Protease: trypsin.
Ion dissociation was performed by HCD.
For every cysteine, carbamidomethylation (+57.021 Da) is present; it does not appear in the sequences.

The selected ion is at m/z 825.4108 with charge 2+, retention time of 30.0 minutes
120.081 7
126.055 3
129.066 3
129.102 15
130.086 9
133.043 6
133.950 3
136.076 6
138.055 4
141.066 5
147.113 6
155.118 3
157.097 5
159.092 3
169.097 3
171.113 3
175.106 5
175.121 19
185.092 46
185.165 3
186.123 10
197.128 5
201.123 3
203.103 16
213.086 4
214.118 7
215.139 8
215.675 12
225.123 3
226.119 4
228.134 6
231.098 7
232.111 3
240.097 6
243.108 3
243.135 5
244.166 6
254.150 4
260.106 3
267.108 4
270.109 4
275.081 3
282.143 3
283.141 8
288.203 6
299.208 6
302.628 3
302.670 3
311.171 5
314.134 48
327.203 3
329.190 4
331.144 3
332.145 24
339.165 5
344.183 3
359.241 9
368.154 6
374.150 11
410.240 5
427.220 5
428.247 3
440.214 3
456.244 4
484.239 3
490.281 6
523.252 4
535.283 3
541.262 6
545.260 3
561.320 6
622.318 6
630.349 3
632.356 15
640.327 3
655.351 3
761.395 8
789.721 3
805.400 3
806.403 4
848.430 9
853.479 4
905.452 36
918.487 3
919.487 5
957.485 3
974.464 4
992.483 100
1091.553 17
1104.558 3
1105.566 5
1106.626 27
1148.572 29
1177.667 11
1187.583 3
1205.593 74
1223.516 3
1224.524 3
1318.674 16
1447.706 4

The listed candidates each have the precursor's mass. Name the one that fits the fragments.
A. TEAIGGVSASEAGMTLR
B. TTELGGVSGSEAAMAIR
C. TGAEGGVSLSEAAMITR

Candidate B.

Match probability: 99%
Identified fragments: 992.483 -> y10; 1205.593 -> y13; 314.134 -> b3-18; 185.092 -> b2-18; 905.452 -> y9; 1148.572 -> y12; 332.145 -> b3; 175.121 -> y1; 1091.553 -> y11; 1318.674 -> y14; 203.103 -> b2; 129.102 -> int GV-28; 632.356 -> y6; 359.241 -> y3; 848.430 -> y8; 215.139 -> int EL-28; 761.395 -> y7; 231.098 -> int TE; 214.118 -> int GGV; 490.281 -> y4; 541.262 -> b6-18; 561.320 -> y5; 228.134 -> int LGG; 288.203 -> y2; 157.097 -> int GV; 427.220 -> b4-18; 175.106 -> a2; 243.135 -> int EL; 213.086 -> int TE-18; 974.464 -> y10-18; 225.123 -> int EL-18; 344.183 -> int TEL; 1187.583 -> y13-18; 171.113 -> int LG; 640.327 -> b7-18; 327.203 -> int LGGV; 484.239 -> b5-18